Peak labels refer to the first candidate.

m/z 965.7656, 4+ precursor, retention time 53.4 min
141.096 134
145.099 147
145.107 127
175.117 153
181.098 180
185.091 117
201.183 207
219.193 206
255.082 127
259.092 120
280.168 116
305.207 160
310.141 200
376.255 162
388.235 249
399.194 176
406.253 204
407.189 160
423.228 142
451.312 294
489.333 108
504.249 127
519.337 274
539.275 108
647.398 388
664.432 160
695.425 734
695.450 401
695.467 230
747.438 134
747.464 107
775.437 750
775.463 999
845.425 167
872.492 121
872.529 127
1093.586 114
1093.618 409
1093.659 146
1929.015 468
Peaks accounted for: 451.312: y1, 695.450: y3, 1093.618: y7, 406.253: b1, 519.337: b2, 647.398: b3, 775.463: b4, 872.529: b5, 747.464: a4, 407.189: internal PPPD
Best match: (itraq8)-TIQQPPPPDLLDFSDEPTVTSALPSVDPFK(itraq8)
Certainty: high
Alternative assignments: n/a
Mods: an iTRAQ 8-plex tag on the N-terminus and an iTRAQ 8-plex tag on K30
Molecular formula: C162[13C]14H275N39[15N]2O55
Precursor mass error: -1.5 ppm
Intensity explained: 36%
Cleavages seen: 8 of 29
Taxon: Arachis hypogaea
Precursor neutral mass: 3859.033 Da

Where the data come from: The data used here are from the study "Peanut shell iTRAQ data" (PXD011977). The specimen is from Arachis hypogaea. Recorded for this sample: run type: fraction series; material: shell; extract: high-pH reversed-phase peptide fraction; itraq channels: mixed treatment conditions. Proteolysis: trypsin. The mass spectrometer used for acquisition was TripleTOF 5600.